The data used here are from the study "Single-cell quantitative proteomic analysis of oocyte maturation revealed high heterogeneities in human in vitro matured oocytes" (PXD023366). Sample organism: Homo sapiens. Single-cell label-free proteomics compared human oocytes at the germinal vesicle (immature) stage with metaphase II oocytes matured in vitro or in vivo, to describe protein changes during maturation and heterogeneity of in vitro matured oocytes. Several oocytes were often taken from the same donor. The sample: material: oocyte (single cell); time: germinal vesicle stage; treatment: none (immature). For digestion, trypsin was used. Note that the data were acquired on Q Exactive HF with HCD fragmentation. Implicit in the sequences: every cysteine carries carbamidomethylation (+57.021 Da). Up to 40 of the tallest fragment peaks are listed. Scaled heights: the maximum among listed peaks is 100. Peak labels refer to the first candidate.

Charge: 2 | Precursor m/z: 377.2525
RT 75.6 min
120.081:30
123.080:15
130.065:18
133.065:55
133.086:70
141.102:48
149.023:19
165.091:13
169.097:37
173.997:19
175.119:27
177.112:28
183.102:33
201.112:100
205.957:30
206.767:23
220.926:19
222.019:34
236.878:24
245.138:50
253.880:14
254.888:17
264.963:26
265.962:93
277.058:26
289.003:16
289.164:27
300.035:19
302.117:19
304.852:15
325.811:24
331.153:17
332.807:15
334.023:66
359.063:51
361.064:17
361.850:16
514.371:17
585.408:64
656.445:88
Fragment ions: y1 +R at 175.119 | y4 +LIL at 514.371 | y5 +A at 585.408 | y6 +A at 656.445 | b2 +PA at 169.097 | a2 at 141.102
Call: PAALILR
Probability: 50%
Runners-up: PAALLLR 50%
Precursor neutral mass: 752.490 Da